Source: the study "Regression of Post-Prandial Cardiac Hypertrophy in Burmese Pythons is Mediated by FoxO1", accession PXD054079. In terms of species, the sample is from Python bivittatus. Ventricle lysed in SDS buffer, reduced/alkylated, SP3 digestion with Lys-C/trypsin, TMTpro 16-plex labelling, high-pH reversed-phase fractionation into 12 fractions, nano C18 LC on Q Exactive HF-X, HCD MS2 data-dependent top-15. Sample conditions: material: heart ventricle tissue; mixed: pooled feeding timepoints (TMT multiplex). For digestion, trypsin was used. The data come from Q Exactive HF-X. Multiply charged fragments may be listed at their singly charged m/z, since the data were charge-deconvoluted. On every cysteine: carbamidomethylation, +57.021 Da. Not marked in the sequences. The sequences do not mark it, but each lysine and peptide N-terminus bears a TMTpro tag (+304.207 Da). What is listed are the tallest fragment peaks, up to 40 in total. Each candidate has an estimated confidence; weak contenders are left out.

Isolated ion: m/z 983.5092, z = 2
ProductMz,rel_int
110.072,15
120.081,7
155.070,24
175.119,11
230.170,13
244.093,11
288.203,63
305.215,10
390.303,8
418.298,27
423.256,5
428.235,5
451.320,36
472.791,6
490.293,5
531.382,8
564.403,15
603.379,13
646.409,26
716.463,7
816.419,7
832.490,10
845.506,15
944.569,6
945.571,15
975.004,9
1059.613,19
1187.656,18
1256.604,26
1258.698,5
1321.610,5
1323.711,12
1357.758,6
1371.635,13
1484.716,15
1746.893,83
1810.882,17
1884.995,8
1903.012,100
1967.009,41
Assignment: LIDWLNPEMM[Oxidation]DLR
Certainty: 0.55
Not ruled out: LIDWLNPEM[Oxidation]MDLR, probability 0.45
Protein's organism: Python bivittatus
Measured neutral mass: 1965.004 Da
Fragment ions (first sequence): 175.119 = y(1)+, 288.203 = y(2)+, 305.215 = cleaved tag, 390.303 = a(1)+, 418.298 = b(1)+, 531.382 = b(2)+, 646.409 = b(3)+, 832.490 = b(4)+, 945.571 = b(5)+, 975.004 = p-NH3++, 1059.613 = b(6)+, 1256.604 = y(10)-CH4SO+, 1371.635 = y(11)-CH4SO+, 1484.716 = y(12)-CH4SO+